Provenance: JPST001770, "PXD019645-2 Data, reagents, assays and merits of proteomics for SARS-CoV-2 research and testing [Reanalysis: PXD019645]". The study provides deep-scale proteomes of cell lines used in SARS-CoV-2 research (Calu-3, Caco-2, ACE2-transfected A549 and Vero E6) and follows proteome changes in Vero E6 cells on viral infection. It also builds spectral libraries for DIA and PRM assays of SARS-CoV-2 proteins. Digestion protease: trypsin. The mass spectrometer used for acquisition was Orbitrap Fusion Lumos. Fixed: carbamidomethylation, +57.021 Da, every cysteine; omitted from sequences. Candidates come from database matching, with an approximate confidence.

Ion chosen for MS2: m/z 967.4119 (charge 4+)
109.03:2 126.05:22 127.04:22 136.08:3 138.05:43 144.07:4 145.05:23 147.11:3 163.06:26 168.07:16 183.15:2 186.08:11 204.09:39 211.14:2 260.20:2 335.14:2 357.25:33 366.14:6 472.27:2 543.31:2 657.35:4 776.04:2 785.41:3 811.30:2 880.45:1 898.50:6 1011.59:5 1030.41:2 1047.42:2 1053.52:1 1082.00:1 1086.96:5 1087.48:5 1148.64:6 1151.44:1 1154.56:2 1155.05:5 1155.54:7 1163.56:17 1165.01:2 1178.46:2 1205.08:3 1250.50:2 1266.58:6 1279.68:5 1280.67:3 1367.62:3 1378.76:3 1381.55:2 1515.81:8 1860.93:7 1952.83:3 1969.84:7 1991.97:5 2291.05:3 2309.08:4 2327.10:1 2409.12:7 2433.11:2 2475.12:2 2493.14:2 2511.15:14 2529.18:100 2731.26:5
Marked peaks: immonium Y (136.08) | ox HexNAc fragment (138.05) | ox HexNAc fragment (144.07) | y1 (147.11) | ox HexNAc-2H2O (168.07) | internal PL-CO (183.15) | ox HexNAc-H2O (186.08) | ox HexNAc (204.09) | internal PL (211.14) | y2 (260.20) | b3 (335.14) | y3 (357.25) | ox HexHexNAc (366.14) | y4 (472.27) | y5 (543.31) | y6 (657.35) | Y0^3+ (776.04) | y7 (785.41) | b7 (811.30) | y15^2+ (880.45) | y8 (898.50) | y9 (1011.59) | b9 (1047.42) | y18^2+ (1053.52) | b19-NH3^2+ (1082.00) | y10 (1148.64) | Y0^2+ (1163.56) | b10 (1178.46) | y11 (1279.68) | y12 (1378.76) | y13 (1515.81) | y16 (1860.93) | b17-NH3 (1952.83) | b17 (1969.84) | y17 (1991.97) | Y1 (2529.18)
Top candidate: YGN(HexNAc2Hex7)MTEDHVMHLLQNADPLK
Confidence: high, 90%
Modifications: an N-glycan of composition HexNAc2Hex7 on N3 | Elemental formula: C158H252N30O77S2 | Calculated mass: 3865.6167 Da | Precursor error: +0.5 ppm | Share of listed intensity explained: 66% | Bond coverage: 17 of 19 | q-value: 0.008 | Measured neutral mass: 3865.618 Da